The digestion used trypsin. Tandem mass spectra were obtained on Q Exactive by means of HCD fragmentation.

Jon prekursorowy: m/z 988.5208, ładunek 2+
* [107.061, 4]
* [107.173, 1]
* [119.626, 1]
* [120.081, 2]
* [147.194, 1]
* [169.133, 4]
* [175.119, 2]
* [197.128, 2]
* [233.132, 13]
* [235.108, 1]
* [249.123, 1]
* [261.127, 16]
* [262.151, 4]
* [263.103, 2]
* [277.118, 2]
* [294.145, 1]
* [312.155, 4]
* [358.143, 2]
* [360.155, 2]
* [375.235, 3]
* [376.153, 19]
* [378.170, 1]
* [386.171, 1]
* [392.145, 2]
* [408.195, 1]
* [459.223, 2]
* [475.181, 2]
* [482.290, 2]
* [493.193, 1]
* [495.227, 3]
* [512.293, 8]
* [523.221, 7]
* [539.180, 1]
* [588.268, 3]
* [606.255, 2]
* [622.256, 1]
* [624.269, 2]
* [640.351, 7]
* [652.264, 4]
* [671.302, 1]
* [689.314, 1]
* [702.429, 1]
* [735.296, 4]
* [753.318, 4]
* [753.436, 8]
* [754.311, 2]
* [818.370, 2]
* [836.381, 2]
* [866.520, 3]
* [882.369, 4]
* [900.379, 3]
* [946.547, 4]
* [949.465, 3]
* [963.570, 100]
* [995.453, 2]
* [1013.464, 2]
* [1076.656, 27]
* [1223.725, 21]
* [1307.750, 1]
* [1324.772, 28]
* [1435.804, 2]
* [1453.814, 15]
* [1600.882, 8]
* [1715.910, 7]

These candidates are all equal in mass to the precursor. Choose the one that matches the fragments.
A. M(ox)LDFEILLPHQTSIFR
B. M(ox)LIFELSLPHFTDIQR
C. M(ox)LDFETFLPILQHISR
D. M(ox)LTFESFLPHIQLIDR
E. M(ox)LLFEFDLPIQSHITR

Result: C, M(ox)LDFETFLPILQHISR. Matched fragment ions of the b and y series: 9 for A, 3 for B, 22 for C, 3 for D and 3 for E.

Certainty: firm
Peak labels: [(120.08, "imm(F)"), (175.12, "y1"), (197.13, "b2-CH4SO"), (233.13, "a2"), (235.11, "internal DF-CO"), (249.12, "internal TF"), (261.13, "b2"), (262.15, "y2"), (263.10, "internal DF"), (277.12, "internal FE"), (312.16, "b3-CH4SO"), (358.14, "b3-H2O"), (375.24, "y3"), (376.15, "b3"), (392.15, "internal DFE"), (459.22, "b4-CH4SO"), (482.29, "y8 2+"), (493.19, "internal DFET"), (495.23, "a4"), (512.29, "y4"), (523.22, "b4"), (588.27, "b5-CH4SO"), (624.27, "a5"), (640.35, "y5"), (652.26, "b5"), (689.31, "b6-CH4SO"), (702.43, "internal PILQHI"), (735.30, "b6-H2O"), (753.32, "b6"), (753.44, "y6"), (836.38, "b7-CH4SO"), (866.52, "y7"), (882.37, "b7-H2O"), (900.38, "b7"), (946.55, "y8-NH3"), (949.47, "b8-CH4SO"), (963.57, "y8"), (995.45, "b8-H2O"), (1013.46, "b8"), (1076.66, "y9"), (1223.73, "y10"), (1307.75, "y11-NH3"), (1324.77, "y11"), (1435.80, "y12-H2O"), (1453.81, "y12"), (1600.88, "y13"), (1715.91, "y14")]